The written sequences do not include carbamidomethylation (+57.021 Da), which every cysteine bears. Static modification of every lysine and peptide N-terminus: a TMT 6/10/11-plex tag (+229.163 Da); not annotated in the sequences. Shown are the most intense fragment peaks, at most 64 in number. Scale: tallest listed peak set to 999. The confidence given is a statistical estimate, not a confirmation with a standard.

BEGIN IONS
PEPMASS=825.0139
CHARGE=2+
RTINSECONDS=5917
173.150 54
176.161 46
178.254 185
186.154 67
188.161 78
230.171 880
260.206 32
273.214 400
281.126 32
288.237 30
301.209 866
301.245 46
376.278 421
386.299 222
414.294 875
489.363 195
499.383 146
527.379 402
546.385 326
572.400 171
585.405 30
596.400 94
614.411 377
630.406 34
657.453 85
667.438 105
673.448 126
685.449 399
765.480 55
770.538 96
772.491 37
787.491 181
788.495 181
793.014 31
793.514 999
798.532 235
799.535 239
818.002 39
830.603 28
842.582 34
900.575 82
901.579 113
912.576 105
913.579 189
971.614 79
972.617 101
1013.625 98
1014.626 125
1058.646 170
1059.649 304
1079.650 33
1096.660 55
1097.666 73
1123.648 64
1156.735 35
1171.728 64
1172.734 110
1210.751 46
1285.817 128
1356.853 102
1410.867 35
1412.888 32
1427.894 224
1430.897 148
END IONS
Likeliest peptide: ALISAINTM(+15.99)IK
Estimated confidence: almost certain
Mods: oxidation on M9
Formula: C68[13C]8H135N15[15N]2O20S
Bonds covered: 10 of 10
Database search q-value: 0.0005
Protein match: 2-isopropylmalate synthase (leuA, Q24PE3)
Position in protein: 542-552
Protein's organism: Desulfitobacterium hafniense
Precursor neutral mass: 1648.013 Da
Ions assigned: intact tag (230.17); b2 (414.29); b1 (301.21); y1 (376.28); b3 (527.38); a1 (273.21); b5 (685.45); b4 (614.41); b6 M+1 (799.54); b6 (798.53); a2 (386.30); y2 (489.36); y5-CH4SO (787.49); y5-CH4SO M+1 (788.50); y3-CH4SO (572.40); y8-CH4SO (1058.65); a3 (499.38); y4-CH4SO (673.45); b8 M+1 (1014.63); b7 (912.58); b5-H2O (667.44); b8 (1013.63); a6 (770.54); b4-H2O (596.40); a5 (657.45); y6-CH4SO (900.58); y7-CH4SO (971.61); b9-CH4SO M+1 (1097.67); y9-CH4SO (1171.73); b9-CH4SO (1096.66); p-CH4SO 2+ (793.01)

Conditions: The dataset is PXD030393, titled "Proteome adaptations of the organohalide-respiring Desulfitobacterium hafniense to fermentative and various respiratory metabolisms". Material from Desulfitobacterium hafniense DCB-2 was analysed. Conditions of this sample: strain: DCB-2; material: cells; extract: OFF-Gel peptide fraction; fraction: 12. Enzymatic digestion was performed using trypsin. Mass spectrometer Orbitrap Fusion Lumos, fragmentation HCD.